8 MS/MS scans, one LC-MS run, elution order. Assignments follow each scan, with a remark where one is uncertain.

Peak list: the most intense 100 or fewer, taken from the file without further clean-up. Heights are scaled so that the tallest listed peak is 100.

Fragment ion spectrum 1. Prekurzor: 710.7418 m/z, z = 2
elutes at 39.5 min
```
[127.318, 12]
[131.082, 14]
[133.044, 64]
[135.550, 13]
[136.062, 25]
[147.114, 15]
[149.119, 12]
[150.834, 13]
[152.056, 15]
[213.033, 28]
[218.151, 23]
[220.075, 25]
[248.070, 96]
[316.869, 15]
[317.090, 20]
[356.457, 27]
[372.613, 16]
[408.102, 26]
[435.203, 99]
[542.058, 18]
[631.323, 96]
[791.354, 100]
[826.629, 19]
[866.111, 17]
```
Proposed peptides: {"SC(+57.02)S(+79.97)AS(+79.97)C(+57.02)VPHGAK": 0.80, "S(+79.97)C(+57.02)SAS(+79.97)C(+57.02)VPHGAK": 0.05}
Observed mass: 1419.469 Da
Labelled peaks, assuming the first:
b2+ 248.070
Imm-C(cam) 133.044
a2+ 220.075
y2+ 218.151
b3-H3PO4+ 317.090
y1+ 147.114

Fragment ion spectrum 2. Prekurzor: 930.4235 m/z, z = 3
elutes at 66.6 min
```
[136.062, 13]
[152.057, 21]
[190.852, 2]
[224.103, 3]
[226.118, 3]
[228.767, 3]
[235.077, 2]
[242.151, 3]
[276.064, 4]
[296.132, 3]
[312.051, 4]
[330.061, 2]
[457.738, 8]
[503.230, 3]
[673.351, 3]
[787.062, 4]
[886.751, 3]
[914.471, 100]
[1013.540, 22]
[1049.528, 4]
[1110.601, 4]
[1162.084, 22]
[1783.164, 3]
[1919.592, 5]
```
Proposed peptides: {"KVDC(+57.02)PGPGSGAEGS(+79.97)GPGSVVPGSSGVGTPR": 0.20, "KVDC(+57.02)PGPGSGAEGSGPGS(+79.97)VVPGSSGVGTPR": 0.20, "KVDC(+57.02)PGPGS(+79.97)GAEGSGPGSVVPGSSGVGTPR": 0.20}
Observed mass: 2788.249 Da
Labelled peaks, assuming the first:
y10+ 914.471
y11+ 1013.540
y10++ 457.738
int. DC(+57.02) 276.064
b4+ 503.230

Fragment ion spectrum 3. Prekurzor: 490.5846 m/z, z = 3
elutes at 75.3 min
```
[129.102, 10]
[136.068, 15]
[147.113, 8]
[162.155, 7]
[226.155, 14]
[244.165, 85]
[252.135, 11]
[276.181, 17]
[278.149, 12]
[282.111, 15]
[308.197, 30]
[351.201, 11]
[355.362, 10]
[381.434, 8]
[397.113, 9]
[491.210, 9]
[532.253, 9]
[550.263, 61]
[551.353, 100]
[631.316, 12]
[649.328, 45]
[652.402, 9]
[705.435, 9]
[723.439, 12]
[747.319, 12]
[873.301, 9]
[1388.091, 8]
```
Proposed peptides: {"S(+79.97)QTPPGVATPPIPK": 0.65, "SQT(+79.97)PPGVATPPIPK": 0.35}
Observed mass: 1468.732 Da
Labelled peaks, assuming the first:
y5+ 551.353
y2+ 244.165
b6-H3PO4+ 550.263
b7-H3PO4+ 649.328
int. PPI 308.197
y5++ 276.181
y2-H2O+ 226.155
y7+ 723.439
int. PPGV 351.201
int. PPG 252.135
y1-H2O+ 129.102
y7-H2O+ 705.435
y6+ 652.402
b3+ 397.113
y1+ 147.113

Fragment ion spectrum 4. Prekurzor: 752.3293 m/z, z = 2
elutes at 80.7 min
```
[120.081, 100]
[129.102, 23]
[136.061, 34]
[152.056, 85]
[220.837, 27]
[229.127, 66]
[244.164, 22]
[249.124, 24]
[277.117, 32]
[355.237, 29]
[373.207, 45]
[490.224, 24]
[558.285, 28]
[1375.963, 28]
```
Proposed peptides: {"FEFNQS(+79.97)LGQPEK": 0.90}
Bond coverage: 3 of 11; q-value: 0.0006; Observed mass: 1502.644 Da
Labelled peaks:
Imm-F 120.081
y3+ 373.207
b2+ 277.117
y5+ 558.285
a2+ 249.124
y1-H2O+ 129.102

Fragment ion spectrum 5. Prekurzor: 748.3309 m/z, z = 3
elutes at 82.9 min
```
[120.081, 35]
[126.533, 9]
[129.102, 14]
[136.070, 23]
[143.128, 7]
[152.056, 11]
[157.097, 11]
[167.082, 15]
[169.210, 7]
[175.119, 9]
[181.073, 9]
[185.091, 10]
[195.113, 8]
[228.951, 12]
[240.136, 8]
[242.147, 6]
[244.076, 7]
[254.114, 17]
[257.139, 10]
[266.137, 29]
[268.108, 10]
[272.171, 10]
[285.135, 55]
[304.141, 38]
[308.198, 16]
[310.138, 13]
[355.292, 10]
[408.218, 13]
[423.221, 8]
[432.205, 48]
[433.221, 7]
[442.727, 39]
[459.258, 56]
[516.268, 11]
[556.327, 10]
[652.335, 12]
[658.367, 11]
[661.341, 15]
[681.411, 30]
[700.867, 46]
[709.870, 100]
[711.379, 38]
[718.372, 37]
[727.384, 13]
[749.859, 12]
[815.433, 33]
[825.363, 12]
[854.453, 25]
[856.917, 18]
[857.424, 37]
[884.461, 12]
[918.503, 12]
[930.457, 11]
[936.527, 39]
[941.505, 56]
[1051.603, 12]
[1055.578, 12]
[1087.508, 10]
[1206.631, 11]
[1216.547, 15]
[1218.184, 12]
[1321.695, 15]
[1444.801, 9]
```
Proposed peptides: {"S(+79.97)PHQLLSPSSFS(+79.97)PSATPSQK": 0.50, "S(+79.97)PHQLLS(+79.97)PSSFSPSATPSQK": 0.45}
Observed mass: 2241.971 Da
Labelled peaks, assuming the first:
y4+ 459.258
b4-H3PO4+ 432.205
y9-H3PO4++ 442.727
b3-H3PO4+ 304.141
y16++ 857.424
y7+ 718.372
Imm-F 120.081
y8+ 815.433
y11+ 1216.547
b2-H3PO4+ 167.082
y1-H2O+ 129.102
y8++ 408.218
y9-H3PO4+ 884.461
b7-H2O+ 825.363
b6-H3PO4+ 658.367
y10-H3PO4++ 516.268

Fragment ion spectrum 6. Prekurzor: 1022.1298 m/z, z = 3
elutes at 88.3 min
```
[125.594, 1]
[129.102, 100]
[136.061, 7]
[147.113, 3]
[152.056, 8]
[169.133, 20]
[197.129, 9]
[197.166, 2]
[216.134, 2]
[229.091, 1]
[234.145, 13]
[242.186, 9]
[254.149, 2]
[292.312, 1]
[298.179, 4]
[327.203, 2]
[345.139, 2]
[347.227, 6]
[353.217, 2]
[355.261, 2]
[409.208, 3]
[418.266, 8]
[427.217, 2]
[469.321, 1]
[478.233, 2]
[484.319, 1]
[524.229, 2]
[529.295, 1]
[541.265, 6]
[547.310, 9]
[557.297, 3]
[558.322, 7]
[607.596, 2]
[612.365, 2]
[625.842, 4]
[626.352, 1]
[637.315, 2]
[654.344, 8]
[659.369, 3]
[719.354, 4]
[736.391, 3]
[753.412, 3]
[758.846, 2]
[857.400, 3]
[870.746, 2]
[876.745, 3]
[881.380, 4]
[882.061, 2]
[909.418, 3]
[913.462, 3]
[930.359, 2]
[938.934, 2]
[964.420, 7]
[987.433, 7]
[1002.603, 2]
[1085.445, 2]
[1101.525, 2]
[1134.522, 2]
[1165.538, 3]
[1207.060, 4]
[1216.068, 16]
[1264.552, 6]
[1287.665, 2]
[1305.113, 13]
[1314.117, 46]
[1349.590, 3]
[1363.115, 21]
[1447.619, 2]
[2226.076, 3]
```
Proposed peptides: {"IKPVTENLVLSSHTGFC(+57.02)QS(+79.97)S(+79.97)GDEALSK": 0.20, "IKPVTENLVLSS(+79.97)HTGFC(+57.02)QS(+79.97)SGDEALSK": 0.10, "IKPVTENLVLS(+79.97)SHTGFC(+57.02)QS(+79.97)SGDEALSK": 0.10, "IKPVTENLVLSS(+79.97)HTGFC(+57.02)QSS(+79.97)GDEALSK": 0.10}
Observed mass: 3063.368 Da
Labelled peaks, assuming the first:
y1-H2O+ 129.102
y25-H3PO4++ 1363.115
y2+ 234.145
y5+ 547.310
b2+ 242.186
y4+ 418.266
y3+ 347.227
y7+ 719.354
y1+ 147.113
y17-H3PO4++ 930.359
y2-H2O+ 216.134
y5-H2O+ 529.295

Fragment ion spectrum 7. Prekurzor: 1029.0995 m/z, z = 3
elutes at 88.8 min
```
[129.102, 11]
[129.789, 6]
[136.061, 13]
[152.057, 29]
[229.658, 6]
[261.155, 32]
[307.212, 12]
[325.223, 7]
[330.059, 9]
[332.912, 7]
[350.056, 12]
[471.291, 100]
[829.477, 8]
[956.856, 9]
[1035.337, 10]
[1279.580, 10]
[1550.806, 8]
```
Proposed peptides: {"KPVNYSQFDHS(+79.97)DS(+79.97)DDDFVSATVPLNK": 0.15, "KPVNYS(+79.97)QFDHSDS(+79.97)DDDFVSATVPLNK": 0.15, "KPVNYS(+79.97)QFDHS(+79.97)DSDDDFVSATVPLNK": 0.10, "KPVNY(+79.97)SQFDHSDS(+79.97)DDDFVSATVPLNK": 0.05}
Observed mass: 3084.277 Da
Labelled peaks, assuming the first:
y4+ 471.291
y2+ 261.155
b3-H2O+ 307.212
y1-H2O+ 129.102
b16-H3PO4++ 956.856
y8+ 829.477
b3+ 325.223

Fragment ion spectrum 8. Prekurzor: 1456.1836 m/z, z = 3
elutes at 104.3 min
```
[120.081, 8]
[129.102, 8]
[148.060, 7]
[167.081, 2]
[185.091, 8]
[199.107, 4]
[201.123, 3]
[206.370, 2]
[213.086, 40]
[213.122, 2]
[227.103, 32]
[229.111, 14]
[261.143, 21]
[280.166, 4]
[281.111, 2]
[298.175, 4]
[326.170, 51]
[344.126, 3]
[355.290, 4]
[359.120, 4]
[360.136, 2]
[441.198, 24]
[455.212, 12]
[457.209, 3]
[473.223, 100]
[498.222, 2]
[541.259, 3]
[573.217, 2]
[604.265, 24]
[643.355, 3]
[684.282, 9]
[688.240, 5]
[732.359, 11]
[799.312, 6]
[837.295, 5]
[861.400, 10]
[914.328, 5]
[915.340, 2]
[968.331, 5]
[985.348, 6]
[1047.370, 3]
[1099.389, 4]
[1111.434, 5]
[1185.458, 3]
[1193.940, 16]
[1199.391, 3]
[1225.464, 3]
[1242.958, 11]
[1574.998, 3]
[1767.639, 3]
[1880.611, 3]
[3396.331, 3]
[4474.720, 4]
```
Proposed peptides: {"FSEMMNNMGGDEDVDLPEVDGADDDS(+79.97)QDS(+79.97)DDEKMPDLE": 0.60}
Observed mass: 4365.529 Da
Labelled peaks:
y4+ 473.223
int. DLP 326.170
int. PD 213.086
int. PE 227.103
y5+ 604.265
int. PEVD 441.198
y2+ 261.143
y4-H2O+ 455.212
y6+ 732.359
y7+ 861.400
int. PD-CO 185.091
Imm-F 120.081
y1+ 148.060
b8+ 985.348
b7-NH3+ 837.295
b8-NH3+ 968.331
int. PE-CO 199.107
int. GGDE 359.120
b10+ 1099.389
int. MPD 344.126
int. MPDL 457.209
b16-H2O+ 1767.639
int. PEVDG 498.222
int. MNN 360.136

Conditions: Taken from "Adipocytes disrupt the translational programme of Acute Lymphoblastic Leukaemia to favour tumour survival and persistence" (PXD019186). This one is from Homo sapiens. Experimental condition: strain: Nalm-6; material: leukaemia cells isolated from co-culture; health: acute lymphoblastic leukaemia; medium: RPMI 1640 with 10% FBS; extract: phosphopeptides (TiO2 enrichment). The proteins were cleaved with trypsin. The peptides were measured on Q Exactive.